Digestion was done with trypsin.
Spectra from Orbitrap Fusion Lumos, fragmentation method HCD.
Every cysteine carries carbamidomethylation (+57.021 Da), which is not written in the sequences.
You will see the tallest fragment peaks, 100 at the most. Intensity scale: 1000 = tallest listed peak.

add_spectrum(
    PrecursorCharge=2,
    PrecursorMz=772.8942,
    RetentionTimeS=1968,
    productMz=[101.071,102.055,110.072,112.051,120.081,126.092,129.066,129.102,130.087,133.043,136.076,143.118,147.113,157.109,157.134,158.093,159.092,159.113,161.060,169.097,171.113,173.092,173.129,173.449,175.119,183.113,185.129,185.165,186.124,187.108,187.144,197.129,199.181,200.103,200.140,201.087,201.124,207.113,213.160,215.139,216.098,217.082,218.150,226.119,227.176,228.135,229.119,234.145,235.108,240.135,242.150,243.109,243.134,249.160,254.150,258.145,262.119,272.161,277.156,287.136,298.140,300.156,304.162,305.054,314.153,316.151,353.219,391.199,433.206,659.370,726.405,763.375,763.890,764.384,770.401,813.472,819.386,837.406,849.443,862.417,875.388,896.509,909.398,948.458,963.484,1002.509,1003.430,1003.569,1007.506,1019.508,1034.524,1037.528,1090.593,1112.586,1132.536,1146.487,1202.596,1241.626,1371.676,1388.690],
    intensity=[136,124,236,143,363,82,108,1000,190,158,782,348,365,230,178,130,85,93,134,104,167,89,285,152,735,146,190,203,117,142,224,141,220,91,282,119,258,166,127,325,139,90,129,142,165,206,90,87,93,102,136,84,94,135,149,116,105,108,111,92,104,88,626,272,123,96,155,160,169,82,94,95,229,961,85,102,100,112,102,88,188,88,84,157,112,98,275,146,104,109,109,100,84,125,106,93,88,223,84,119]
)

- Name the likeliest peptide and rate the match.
  RWAALQGISEEER - confident

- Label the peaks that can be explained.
  m/z 101.071: Imm-Q
m/z 102.055: Imm-E
m/z 157.109: y1-H2O
m/z 158.093: y1-NH3
m/z 159.092: Imm-W
m/z 175.119: y1
m/z 240.135: internal GIS-H2O
m/z 258.145: internal GIS
m/z 287.136: y2-NH3
m/z 304.162: y2
m/z 433.206: y3
m/z 726.405: b6
m/z 763.890: precursor-H2O++
m/z 764.384: precursor-NH3++
m/z 819.386: y7
m/z 896.509: b8
m/z 1112.586: b10
m/z 1202.596: y11
m/z 1241.626: b11
m/z 1388.690: y12

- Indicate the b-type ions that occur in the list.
  b6, b8, b10 and b11.

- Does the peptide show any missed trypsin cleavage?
  1 altogether: after R1.

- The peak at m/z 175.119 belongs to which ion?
  That peak, m/z 175.119, is y1: the last residue (R), charge 1+.

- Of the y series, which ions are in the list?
  y1, y2, y3, y7, y11 and y12.